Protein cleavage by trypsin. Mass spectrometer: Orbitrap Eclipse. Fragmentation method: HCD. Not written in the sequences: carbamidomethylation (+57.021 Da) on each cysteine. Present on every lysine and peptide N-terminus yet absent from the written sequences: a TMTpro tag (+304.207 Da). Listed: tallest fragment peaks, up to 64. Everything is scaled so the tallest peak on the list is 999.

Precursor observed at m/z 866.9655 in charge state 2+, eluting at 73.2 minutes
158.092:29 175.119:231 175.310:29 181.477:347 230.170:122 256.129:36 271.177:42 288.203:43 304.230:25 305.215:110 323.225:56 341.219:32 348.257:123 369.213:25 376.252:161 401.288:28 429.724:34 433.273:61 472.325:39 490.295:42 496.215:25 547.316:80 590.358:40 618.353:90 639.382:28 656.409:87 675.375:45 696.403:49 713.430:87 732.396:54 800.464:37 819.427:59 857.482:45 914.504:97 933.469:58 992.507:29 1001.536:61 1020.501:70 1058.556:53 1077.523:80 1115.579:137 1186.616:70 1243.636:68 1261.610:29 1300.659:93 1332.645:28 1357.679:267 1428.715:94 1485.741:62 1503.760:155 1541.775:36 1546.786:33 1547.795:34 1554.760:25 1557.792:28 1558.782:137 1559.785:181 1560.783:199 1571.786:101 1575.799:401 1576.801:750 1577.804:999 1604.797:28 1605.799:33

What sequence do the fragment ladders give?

The precursor ion at m/z 866.9655 carries charge 2+, so its neutral mass is 1731.916 Da.

y ions read from the C-terminal end; the starting point is water plus a proton (19.018):
y1 175.119: +156.101 = R
y2 288.203: +113.084 = L/I
y3 401.288: +113.085 = L/I
y4 472.325: +71.037 = A
y6 656.409: +184.084 = possibly P + S (order not shown)
y7 713.430: +57.021 = G
y8 800.464: +87.034 = S
y9 857.482: +57.018 = G
y10 914.504: +57.022 = G
y11 1001.536: +87.032 = S
y12 1058.556: +57.020 = G
y13 1115.579: +57.023 = G
y14 1186.616: +71.037 = A
y15 1243.636: +57.020 = G
y16 1300.659: +57.023 = G
y17 1357.679: +57.020 = G
Spacing between the final y ion and MH+: 375.24 = A with the terminal +304.21

The b ladder begins at 1.007 (a proton) and is read from the N-terminus:
b1 376.252: +375.245 = A with the terminal +304.21
b2 433.273: +57.021 = G
b3 490.295: +57.022 = G
b4 547.316: +57.021 = G
b5 618.353: +71.037 = A
b6 675.375: +57.022 = G
b7 732.396: +57.021 = G
b8 819.427: +87.031 = S
b(n) 933.469: +114.042 = maybe N, or G + G
b(n) 1020.501: +87.032 = S
b(n) 1077.523: +57.022 = G
b(n) 1261.610: +184.087 = possibly P + S (order not shown)
b(n) 1332.645: +71.035 = A
Delta (MH+ - H2O - last b): 382.27 = an open gap

Putting the steps together: AGGGAGGSGGSG(184.087 Da)ALLR. This is not a full sequence. L stands for leucine or isoleucine, which have the same mass.

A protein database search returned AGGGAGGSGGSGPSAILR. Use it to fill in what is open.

PS weighs 184.085, for the gap of 184.087.
The whole peptide comes to 1731.919 Da, against 1731.916 measured.

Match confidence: 99%
Fragment assignments: 175.119: y1 +R; 288.203: y2 +L; 401.288: y3 +I; 472.325: y4 +A; 656.409: y6 +PS; 713.430: y7 +G; 800.464: y8 +S; 857.482: y9 +G; 914.504: y10 +G; 1001.536: y11 +S; 1058.556: y12 +G; 1115.579: y13 +G; 1186.616: y14 +A; 1243.636: y15 +G; 1300.659: y16 +G; 1357.679: y17 +G; 376.252: b1 +A; 433.273: b2 +G; 490.295: b3 +G; 547.316: b4 +G; 618.353: b5 +A; 675.375: b6 +G; 732.396: b7 +G; 819.427: b8 +S; 933.469: b10 +GG; 1020.501: b11 +S; 1077.523: b12 +G; 1261.610: b14 +PS; 1332.645: b15 +A; 158.092: y1-NH3; 271.177: y2-NH3; 639.382: y6-NH3; 696.403: y7-NH3; 348.257: a1; 590.358: a5; 992.507: a11; 256.129: PSA internal; 369.213: PSAI internal; 305.215: whole tag